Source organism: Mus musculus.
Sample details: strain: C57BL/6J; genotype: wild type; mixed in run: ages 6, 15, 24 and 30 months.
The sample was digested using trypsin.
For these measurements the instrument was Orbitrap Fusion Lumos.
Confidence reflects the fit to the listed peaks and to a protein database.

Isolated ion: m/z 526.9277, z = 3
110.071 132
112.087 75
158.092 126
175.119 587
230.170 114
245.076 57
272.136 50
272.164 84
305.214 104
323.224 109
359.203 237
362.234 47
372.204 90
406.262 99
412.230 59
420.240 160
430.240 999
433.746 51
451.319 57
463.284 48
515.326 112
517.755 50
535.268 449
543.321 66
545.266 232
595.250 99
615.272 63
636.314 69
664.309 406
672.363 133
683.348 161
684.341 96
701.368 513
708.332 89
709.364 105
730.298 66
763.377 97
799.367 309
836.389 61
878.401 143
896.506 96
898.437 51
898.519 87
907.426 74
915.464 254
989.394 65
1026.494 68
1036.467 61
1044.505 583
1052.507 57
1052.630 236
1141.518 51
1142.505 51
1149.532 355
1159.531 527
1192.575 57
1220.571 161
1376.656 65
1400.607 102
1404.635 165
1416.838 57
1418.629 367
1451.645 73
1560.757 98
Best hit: (+304.21)-DDEVDRDAPSR
P(correct): 0.99
Modifications: a TMTpro tag on the N-terminus | Calculated monoisotopic mass: 1577.7606 Da | Precursor error: +0.4 ppm | Matched intensity: 67% | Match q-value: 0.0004 | Source protein: Inositol 1,4,5-trisphosphate-gated calcium channel ITPR1 (Itpr1, P11881) | Location: 1887-1897
Assigned peaks:
ion	m/z
y1	175.119
y3	359.203
y4	430.240
y5	545.266
y6	701.368
y8	915.464
y9	1044.505
y10	1159.531
b1	420.240
b2	535.268
b3	664.309
b4	763.377
b5	878.401
b6(2+)	517.755
b7	1149.532
b8	1220.571
y1-NH3	158.092
y4-H2O	412.230
y6-NH3	684.341
y7-NH3	799.367
y8-NH3	898.437
y9-H2O	1026.494
y10-H2O	1141.518
y10-NH3	1142.505
a3	636.314
a8	1192.575
internal DE	245.076
internal DR	272.136
R-NH3 immonium	112.087
tag ion	305.214